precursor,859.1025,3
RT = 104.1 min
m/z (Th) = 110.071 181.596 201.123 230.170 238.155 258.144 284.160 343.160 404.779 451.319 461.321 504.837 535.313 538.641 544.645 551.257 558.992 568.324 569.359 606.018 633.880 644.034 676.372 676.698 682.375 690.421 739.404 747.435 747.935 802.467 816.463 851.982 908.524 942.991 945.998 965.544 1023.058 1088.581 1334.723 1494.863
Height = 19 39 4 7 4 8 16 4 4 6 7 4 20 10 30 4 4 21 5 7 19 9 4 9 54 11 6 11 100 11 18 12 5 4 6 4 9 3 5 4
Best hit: [TMTpro]-K[TMTpro]AISEELDHALNDMTS[Phospho]I
Confidence: tentative
Alternatives: [TMTpro]-K[TMTpro]AISEELDHALNDMT[Phospho]SI (tentative)
Neutral mass: 2574.286 Da
Identified fragments (first sequence): 747.935 -> b8++, 110.071 -> immonium H, 633.880 -> b6++, 816.463 -> b9++, 851.982 -> b10++, 690.421 -> b7++, 1023.058 -> b13++, 461.321 -> b3++, 569.359 -> b5++, 908.524 -> b11++, 404.779 -> b2++, 1494.863 -> b8, 504.837 -> b4++, 965.544 -> b12++, 201.123 -> y2-H3PO4, 343.160 -> LND internal, 1088.581 -> b14++

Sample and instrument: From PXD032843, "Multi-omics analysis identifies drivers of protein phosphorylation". Sample organism: Mus musculus. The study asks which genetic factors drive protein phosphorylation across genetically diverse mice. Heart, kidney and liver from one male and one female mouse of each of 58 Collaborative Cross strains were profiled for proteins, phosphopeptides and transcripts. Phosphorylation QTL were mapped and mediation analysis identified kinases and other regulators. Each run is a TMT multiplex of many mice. The sample: strain: Collaborative Cross strains (mixed in multiplex); material: heart; treatment: fasted 6 hours; extract: Fe-NTA phosphopeptide enrichment; multiplexed samples: male and female mice of 58 Collaborative Cross strains plus pooled reference. The proteins underwent trypsin digestion. Fragmentation by HCD.